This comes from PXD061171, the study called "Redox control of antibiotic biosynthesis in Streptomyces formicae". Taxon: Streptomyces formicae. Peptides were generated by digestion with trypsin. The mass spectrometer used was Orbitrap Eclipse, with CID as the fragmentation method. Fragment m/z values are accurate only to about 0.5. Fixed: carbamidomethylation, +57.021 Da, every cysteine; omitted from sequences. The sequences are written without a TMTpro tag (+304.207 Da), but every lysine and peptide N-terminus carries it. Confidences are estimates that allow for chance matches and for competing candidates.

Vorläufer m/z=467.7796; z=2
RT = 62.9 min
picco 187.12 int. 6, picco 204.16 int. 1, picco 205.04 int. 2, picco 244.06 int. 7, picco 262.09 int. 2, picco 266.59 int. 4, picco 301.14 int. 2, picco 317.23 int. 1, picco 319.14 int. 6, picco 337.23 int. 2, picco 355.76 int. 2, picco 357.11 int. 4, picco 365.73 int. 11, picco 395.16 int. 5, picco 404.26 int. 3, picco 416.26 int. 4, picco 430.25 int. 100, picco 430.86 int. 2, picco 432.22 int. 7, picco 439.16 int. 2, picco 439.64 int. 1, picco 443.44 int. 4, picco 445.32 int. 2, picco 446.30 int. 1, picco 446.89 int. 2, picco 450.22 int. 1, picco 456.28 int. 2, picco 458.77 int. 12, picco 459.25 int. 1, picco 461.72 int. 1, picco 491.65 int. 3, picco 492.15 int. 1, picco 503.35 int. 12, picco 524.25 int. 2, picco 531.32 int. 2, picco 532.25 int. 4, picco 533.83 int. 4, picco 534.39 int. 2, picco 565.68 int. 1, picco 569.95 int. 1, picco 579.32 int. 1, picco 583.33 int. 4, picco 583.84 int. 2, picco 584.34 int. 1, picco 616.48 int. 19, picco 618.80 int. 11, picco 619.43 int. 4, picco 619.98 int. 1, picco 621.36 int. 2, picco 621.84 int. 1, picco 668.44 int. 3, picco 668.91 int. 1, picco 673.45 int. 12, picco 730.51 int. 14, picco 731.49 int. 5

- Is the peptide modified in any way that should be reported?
  No reportable modification.

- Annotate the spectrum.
  * 187.12 = y(2)-H2O
* 205.04 = y(2)
* 244.06 = y(3)-H2O
* 262.09 = y(3)
* 319.14 = y(4)
* 404.26 = b(1)
* 432.22 = y(5)
* 458.77 = precursor-H2O 2+
* 503.35 = b(2)
* 531.32 = y(6)
* 616.48 = b(3)
* 673.45 = b(4)
* 730.51 = b(5)
* 731.49 = b(5) iso1

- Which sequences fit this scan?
  VVLGGEG (confident, 99%)

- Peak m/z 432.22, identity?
  Ion: y(5). m/z: 432.22. Corresponds to the last 5 residues (LGGEG), charge 1+.

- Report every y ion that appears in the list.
  y2, y3, y4, y5 and y6.

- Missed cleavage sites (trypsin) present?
  None.

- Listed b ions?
  b1, b2, b3, b4 and b5.